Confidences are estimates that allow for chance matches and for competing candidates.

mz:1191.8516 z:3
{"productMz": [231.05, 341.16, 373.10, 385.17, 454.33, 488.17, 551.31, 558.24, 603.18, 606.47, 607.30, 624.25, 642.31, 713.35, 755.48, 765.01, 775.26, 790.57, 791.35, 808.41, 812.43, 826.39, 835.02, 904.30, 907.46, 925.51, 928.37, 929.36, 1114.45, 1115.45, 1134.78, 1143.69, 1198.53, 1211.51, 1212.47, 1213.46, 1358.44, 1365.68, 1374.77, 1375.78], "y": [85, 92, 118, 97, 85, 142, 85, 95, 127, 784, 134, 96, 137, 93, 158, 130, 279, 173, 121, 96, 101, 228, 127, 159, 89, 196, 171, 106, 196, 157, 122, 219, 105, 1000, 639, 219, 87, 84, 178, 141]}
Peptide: unidentified

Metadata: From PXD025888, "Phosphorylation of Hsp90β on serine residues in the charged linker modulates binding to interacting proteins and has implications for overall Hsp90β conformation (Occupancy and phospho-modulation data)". Species of origin: Homo sapiens. Instrument: Orbitrap Fusion. Fragments were measured at unit resolution, so match them within 0.5 m/z.